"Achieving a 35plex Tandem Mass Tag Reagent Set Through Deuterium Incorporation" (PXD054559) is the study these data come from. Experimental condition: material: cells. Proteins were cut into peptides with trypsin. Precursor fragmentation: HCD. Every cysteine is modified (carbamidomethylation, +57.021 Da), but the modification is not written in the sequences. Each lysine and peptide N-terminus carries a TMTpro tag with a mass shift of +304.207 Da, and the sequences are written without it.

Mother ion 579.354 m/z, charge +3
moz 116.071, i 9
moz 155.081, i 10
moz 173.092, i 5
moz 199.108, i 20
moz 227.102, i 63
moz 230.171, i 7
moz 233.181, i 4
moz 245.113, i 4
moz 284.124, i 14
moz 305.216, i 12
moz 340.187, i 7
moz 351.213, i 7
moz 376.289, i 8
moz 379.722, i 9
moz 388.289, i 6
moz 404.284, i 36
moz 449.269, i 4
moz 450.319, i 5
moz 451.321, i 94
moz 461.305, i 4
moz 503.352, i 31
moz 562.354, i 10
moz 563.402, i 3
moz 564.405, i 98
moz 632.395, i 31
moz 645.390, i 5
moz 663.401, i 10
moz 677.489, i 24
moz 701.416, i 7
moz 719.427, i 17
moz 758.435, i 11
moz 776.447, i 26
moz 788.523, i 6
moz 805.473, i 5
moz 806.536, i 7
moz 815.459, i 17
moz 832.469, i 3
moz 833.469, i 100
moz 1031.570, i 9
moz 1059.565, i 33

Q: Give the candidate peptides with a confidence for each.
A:
* VVESGGPEILK (prob. 99%)

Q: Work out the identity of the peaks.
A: 155.081 -> int. GP | 199.108 -> int. PE-CO | 227.102 -> int. PE | 284.124 -> int. GPE | 305.216 -> cleaved tag | 340.187 -> int. PEI | 376.289 -> a1 | 404.284 -> b1 | 451.321 -> y1 | 503.352 -> b2 | 564.405 -> y2 | 632.395 -> b3 | 677.489 -> y3 | 701.416 -> b4-H2O | 719.427 -> b4 | 758.435 -> b5-H2O | 776.447 -> b5 | 788.523 -> y4-H2O | 805.473 -> a6 | 806.536 -> y4 | 815.459 -> b6-H2O | 833.469 -> b6 | 1031.570 -> a8 | 1059.565 -> b8